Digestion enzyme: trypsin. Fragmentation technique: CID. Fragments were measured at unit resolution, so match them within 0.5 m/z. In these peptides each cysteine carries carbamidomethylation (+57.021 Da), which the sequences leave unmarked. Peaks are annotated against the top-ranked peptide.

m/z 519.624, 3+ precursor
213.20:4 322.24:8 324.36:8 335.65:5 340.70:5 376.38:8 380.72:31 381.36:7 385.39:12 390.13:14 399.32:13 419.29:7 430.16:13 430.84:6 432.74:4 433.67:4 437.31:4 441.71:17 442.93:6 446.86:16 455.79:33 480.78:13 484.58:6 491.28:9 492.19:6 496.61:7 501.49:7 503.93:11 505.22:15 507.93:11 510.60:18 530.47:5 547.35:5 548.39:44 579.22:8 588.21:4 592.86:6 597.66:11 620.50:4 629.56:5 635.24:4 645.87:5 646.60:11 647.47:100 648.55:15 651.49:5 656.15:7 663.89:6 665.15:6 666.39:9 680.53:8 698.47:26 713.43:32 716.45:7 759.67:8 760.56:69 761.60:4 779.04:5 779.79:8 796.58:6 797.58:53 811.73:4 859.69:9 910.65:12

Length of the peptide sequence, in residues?
Number of residues: 13.

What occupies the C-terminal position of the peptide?
Lysine, written K.

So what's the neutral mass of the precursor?
The value is 1555.850 Da, the product of (m/z − 1.00728) and 3.

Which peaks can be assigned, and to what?
324.36	y5^2+
380.72	y6^2+
399.32	b7^2+
419.29	y3
446.86	b8-H2O^2+
455.79	b8^2+
480.78	y8^2+
505.22	b9^2+
530.47	y4-H2O
548.39	y4
588.21	y10^2+
620.50	b11^2+
647.47	y5
648.55	y5 iso1
656.15	y11^2+
698.47	b6
713.43	y12^2+
760.56	y6
761.60	y6 iso1
797.58	b7
859.69	y7
910.65	b8

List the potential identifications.
1. MDK[Label:13C(6)15N(2)]TITVLVETYK[Label:13C(6)15N(2)] | confident

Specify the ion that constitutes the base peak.
The ion at m/z 647.47 is y5, corresponding to the last 5 residues (VETYK), charge 1+.